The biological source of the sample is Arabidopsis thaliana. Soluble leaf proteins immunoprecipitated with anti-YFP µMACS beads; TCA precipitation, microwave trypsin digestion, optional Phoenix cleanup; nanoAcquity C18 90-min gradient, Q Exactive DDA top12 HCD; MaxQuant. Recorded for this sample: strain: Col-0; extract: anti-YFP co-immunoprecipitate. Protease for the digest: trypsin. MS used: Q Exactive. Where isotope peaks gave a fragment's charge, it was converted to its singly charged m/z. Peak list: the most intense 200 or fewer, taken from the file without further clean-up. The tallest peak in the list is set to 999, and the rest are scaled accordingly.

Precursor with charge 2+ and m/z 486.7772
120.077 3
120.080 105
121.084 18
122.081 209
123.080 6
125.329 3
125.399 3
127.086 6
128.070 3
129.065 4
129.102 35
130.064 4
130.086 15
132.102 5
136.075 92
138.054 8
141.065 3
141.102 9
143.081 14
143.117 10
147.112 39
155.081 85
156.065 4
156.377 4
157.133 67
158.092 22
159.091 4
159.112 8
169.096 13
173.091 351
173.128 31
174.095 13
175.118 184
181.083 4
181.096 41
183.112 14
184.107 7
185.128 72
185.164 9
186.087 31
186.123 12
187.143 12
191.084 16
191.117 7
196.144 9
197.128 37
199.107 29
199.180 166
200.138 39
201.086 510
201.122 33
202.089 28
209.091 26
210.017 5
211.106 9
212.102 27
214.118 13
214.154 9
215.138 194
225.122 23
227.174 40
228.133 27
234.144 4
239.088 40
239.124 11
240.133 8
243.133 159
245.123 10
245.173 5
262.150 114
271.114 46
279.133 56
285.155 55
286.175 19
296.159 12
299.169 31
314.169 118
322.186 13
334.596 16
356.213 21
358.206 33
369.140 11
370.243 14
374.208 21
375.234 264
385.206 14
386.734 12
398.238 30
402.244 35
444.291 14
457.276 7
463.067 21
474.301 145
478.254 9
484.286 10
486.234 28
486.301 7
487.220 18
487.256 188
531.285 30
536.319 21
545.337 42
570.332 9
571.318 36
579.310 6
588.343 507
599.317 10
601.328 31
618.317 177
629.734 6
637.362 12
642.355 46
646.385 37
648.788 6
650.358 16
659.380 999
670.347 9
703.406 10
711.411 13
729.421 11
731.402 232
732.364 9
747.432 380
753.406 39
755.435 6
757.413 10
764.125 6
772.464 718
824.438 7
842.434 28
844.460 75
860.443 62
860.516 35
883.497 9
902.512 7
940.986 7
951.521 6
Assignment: AEIANVLSR - 0.99
Mass error: -0.2 ppm
Explained intensity: 61%
Cleavages seen: 7 of 8
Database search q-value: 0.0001
Observed mass: 971.540 Da
Explained peaks: 157.133: int IA-CO | 158.092: y(1)-NH3 | 173.091: a(2) | 173.128: int LS-CO | 174.095: a(2) isotope | 175.118: y(1) | 183.112: int LS-H2O | 185.128: int IA | 186.087: int AN | 186.123: int NV-CO | 201.086: b(2) | 201.122: int LS | 202.089: b(2) isotope | 214.118: int NV | 215.138: int EI-CO | 225.122: int EI-H2O | 243.133: int EI | 245.123: y(2)-NH3 | 262.150: y(2) | 285.155: int ANV | 286.175: a(3) | 296.159: b(3)-H2O | 299.169: int IAN | 314.169: b(3) | 358.206: y(3)-NH3 | 375.234: y(3) | 385.206: b(4) | 386.734: y(7) 2+ | 398.238: int IANV | 457.276: y(4)-NH3 | 474.301: y(4) | 570.332: y(5)-H2O | 571.318: y(5)-NH3 | 588.343: y(5) | 642.355: y(6)-NH3 | 659.380: y(6) | 755.435: y(7)-NH3 | 772.464: y(7) | 883.497: y(8)-H2O